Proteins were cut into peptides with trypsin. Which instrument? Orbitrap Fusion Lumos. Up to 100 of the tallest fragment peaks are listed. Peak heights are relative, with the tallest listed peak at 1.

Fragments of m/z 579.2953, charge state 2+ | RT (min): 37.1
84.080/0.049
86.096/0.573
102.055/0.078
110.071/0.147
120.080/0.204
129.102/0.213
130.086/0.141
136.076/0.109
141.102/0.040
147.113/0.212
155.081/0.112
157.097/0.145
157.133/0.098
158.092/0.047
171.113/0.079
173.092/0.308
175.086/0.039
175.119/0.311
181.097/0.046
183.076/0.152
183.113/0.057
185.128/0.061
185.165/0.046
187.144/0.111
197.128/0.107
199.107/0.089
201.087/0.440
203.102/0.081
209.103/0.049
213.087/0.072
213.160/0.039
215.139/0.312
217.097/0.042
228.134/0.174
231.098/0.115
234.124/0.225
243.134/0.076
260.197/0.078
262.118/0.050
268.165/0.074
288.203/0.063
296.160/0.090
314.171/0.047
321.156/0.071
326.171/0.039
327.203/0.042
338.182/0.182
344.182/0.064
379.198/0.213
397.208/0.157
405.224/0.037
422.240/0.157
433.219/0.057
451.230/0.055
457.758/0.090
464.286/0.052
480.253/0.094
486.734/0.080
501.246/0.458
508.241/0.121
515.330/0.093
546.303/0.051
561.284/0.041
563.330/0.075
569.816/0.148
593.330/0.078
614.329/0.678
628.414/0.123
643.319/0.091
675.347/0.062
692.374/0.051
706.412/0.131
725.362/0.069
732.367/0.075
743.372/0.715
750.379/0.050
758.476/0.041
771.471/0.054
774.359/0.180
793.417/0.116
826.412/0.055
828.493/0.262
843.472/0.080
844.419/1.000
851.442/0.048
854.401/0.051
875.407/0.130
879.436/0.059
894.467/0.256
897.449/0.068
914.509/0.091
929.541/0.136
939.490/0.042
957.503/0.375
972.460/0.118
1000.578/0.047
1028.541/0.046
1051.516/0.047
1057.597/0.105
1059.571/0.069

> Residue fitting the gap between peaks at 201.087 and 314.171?
With a residue mass of 113.084, leucine or isoleucine (L/I) matches the gap of 113.084.

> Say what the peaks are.
86.096,L/I immonium
102.055,a1
136.076,Y immonium
157.133,int(AL-CO)
158.092,y1-NH3
173.092,a2
175.119,y1
183.076,b2-H2O
185.128,int(AL)
187.144,int(LT-CO)
197.128,int(LT-H2O)
201.087,b2
203.102,int(TE-CO)
213.087,int(TE-H2O)
215.139,int(LT)
231.098,int(TE)
296.160,b3-H2O
314.171,b3
321.156,y2-NH3
326.171,int(LTE-H2O)
338.182,y2
344.182,int(LTE)
397.208,b4-H2O
501.246,y3
614.329,y4
725.362,y5-H2O
743.372,y5
826.412,y6-H2O
844.419,y6
939.490,y7-H2O
957.503,y7
1028.541,y8

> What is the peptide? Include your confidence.
EALTELYYR (prob. 99%)
Likely co-fragmented peptide: ELAHLEGFLK [z=2] - y1 147.113, b2 243.134, y2 260.197, b4 451.230, y4 464.286, y5 593.330, y6 706.412, b7 750.379, y7 843.472, b8 897.449, y8 914.509